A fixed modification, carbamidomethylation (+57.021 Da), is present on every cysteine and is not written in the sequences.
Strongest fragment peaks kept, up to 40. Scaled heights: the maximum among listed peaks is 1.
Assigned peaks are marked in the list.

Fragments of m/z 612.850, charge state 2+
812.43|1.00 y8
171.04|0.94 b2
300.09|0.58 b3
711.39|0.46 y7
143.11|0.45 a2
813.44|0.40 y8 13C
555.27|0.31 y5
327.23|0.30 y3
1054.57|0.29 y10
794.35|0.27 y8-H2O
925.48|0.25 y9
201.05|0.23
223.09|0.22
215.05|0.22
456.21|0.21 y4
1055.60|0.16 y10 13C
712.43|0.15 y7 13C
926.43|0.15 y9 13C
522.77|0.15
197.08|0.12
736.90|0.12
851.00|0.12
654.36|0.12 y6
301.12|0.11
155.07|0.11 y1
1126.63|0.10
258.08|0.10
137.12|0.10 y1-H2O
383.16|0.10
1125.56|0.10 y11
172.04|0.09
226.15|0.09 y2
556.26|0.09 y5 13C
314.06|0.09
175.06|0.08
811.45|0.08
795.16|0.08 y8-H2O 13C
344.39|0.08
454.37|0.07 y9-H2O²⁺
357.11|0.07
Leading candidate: VAEITGVVETAK[Label:13C(6)15N(2)] (99%)
Formula: C47[13C]6H93N11[15N]2O19; Calculated mass: 1223.6853 Da; Explained intensity: 76%; From protein: RNA polymerase-associated protein RTF1 homolog (RTF1, Q92541); Neutral mass: 1223.685 Da; Order not shown by the fragments: none

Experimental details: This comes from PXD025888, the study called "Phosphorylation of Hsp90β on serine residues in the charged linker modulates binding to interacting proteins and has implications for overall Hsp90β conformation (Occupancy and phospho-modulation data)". Sample organism: Homo sapiens. Recorded on Orbitrap Fusion. Expect fragment mass errors of up to 0.5 m/z.